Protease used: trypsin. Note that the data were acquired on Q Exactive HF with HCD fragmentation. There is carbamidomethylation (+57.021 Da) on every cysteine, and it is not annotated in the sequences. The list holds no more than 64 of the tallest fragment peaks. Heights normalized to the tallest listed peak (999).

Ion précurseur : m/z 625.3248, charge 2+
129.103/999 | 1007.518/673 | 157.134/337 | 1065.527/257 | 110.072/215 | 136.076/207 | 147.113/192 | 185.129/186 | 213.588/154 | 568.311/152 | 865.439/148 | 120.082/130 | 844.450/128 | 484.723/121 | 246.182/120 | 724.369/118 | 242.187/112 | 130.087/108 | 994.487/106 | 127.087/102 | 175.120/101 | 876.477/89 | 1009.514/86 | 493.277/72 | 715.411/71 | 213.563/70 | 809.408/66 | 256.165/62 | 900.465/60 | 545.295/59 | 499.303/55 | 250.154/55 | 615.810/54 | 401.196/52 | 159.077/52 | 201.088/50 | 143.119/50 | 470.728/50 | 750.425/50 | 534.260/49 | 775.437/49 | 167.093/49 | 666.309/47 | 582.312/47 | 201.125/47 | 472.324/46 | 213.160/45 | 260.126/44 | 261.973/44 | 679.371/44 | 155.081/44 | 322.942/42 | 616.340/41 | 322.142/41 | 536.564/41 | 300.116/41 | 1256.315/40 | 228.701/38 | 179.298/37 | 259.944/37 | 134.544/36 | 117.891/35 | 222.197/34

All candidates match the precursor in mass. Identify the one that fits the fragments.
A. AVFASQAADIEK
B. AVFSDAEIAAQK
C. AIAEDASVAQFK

It is C, AIAEDASVAQFK.

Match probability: 99%
Labelled peaks:
  120.08 immonium F
  129.10 y(1)-H2O
  130.09 y(1)-NH3
  147.11 y(1)
  157.13 a(2)
  185.13 b(2)
  256.17 b(3)
  493.28 y(4)
  679.37 y(6)
  750.43 y(7)
  865.44 y(8)
  994.49 y(9)
  1065.53 y(10)